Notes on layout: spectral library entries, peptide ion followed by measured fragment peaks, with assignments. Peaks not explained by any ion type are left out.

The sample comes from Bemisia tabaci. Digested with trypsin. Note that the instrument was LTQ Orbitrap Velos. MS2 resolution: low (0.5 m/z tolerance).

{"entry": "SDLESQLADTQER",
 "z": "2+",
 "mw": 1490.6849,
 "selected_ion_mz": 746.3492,
 "mz": [432.4, 445.3, 514.2, 532.2, 533.3, 534.2, 630.3, 642.3, 645.5, 648.3, 649.3, 660.3, 701.4, 719.3, 720.3, 737.4, 755.3, 773.3, 774.3, 814.4, 826.3, 832.4, 833.4, 844.3, 845.4, 943.4, 959.3, 960.3, 961.3, 1029.5, 1047.4, 1048.3, 1176.5, 1188.4, 1189.3, 1317.4, 1318.4],
 "height": [10.8, 12.7, 3.3, 5.5, 33.0, 3.3, 5.5, 9.5, 17.1, 68.5, 13.2, 17.8, 7.2, 100.0, 29.1, 58.9, 13.2, 44.0, 12.2, 4.4, 13.2, 52.0, 14.6, 36.5, 12.2, 3.8, 17.2, 26.0, 4.3, 3.8, 35.3, 16.3, 8.4, 5.8, 3.2, 5.5, 4.9],
 "ion": ["y3", "b4", "b5-H2O", "b5", "y4", "y4 M+1", "y5-H2O", "b6-H2O", "y11 2+", "y5", "y5 M+1", "b6", "y6-H2O", "y6", "y6 M+1", "p-H2O 2+", "b7-H2O", "b7", "b7 M+1", "y7-H2O", "b8-H2O", "y7", "y7 M+1", "b8", "b8 M+1", "y8-NH3", "b9", "y8", "y8 M+1", "y9-H2O", "y9", "y9 M+1", "y10", "b11", "b11 M+1", "b12", "b12 M+1"]}
Probability: 0.99